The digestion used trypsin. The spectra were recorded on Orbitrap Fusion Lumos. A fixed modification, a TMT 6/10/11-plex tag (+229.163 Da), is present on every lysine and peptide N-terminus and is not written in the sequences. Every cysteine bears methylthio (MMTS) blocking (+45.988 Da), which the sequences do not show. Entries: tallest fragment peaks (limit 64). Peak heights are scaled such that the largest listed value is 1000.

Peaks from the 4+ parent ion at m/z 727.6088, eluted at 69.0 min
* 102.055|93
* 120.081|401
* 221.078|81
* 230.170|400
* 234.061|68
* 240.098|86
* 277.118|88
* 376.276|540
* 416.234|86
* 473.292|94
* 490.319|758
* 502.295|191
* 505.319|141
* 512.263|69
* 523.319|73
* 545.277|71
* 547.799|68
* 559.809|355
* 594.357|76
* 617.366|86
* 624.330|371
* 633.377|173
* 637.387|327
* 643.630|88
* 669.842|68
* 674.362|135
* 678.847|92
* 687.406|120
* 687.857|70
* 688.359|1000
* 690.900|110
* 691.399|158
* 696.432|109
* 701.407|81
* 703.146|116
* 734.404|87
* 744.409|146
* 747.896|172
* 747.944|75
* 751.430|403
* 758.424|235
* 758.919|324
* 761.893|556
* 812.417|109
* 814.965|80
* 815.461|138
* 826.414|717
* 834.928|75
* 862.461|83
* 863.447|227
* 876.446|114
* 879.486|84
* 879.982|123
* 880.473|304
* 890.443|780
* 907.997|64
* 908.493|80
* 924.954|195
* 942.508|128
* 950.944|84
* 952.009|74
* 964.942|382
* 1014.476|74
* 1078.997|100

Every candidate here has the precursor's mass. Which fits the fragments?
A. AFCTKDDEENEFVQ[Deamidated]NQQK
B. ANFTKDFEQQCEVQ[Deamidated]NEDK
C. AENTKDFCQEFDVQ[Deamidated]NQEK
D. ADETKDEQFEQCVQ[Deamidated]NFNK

Best fit: D
The b and y ions that match come to 1 for A, 2 for B, 4 for C and 17 for D.

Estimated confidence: 95%
Lower-ranked matches: ADETKDEQFEQCVQNFNK as its M+1 isotope [5%]
Peaks accounted for for the first candidate: 688.36: b8++, 890.44: b11++, 490.32: y2+, 826.41: b10++, 761.89: b9++, 376.28: y1+, 751.43: y4+, 120.08: immonium F, 230.17: intact tag, 964.94: b12++, 624.33: b7++, 559.81: b6++, 637.39: y3+, 880.47: y5+, 863.45: y5-NH3+, 502.30: b5++, 1079.00: b14++, 473.29: y2-NH3+, 102.06: immonium E, 277.12: internal-FE, 734.40: y4-NH3+, 416.23: b2+, 1014.48: b13++, 545.28: b3+